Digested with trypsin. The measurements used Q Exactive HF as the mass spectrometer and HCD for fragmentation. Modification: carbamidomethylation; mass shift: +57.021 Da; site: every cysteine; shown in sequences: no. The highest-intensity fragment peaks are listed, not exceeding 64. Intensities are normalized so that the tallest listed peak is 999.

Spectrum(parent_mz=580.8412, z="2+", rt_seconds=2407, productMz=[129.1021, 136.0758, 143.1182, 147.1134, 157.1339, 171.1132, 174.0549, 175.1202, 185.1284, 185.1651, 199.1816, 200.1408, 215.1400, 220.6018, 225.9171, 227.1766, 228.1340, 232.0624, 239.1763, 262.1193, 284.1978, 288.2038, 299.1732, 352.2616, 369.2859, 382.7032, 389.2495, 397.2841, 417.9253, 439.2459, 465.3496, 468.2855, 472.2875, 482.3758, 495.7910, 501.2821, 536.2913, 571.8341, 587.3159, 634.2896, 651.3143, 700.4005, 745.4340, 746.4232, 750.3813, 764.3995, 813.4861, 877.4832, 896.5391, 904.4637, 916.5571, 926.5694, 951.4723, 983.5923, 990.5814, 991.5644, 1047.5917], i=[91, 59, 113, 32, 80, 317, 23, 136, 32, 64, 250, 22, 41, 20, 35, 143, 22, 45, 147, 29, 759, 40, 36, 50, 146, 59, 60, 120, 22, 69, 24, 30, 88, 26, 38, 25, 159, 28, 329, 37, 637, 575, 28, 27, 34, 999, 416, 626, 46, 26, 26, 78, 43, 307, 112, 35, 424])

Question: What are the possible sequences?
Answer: IGLLLDM[Oxidation]TLR [99%]

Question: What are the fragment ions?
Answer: 143.1182 -> a2, 171.1132 -> b2, 175.1202 -> y1, 199.1816 -> LL-28 internal, 215.1400 -> TL internal, 227.1766 -> LL internal, 284.1978 -> b3, 288.2038 -> y2, 369.2859 -> a4, 382.7032 -> y6^2, 389.2495 -> y3, 397.2841 -> b4, 439.2459 -> y7^2, 472.2875 -> y4-64, 495.7910 -> y8^2, 536.2913 -> y4, 571.8341 -> prec-18^2, 587.3159 -> y5-64, 634.2896 -> y5-17, 651.3143 -> y5, 700.4005 -> y6-64, 764.3995 -> y6, 813.4861 -> y7-64, 877.4832 -> y7, 926.5694 -> y8-64, 983.5923 -> y9-64, 1047.5917 -> y9

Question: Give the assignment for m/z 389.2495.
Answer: m/z 389.2495 is due to y3, that is, the last 3 residues (TLR), charge 1+.

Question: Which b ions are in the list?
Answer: b2, b3 and b4.

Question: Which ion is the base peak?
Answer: You are looking at y6 at m/z 764.3995, which corresponds to the last 6 residues (LDMTLR), charge 1+.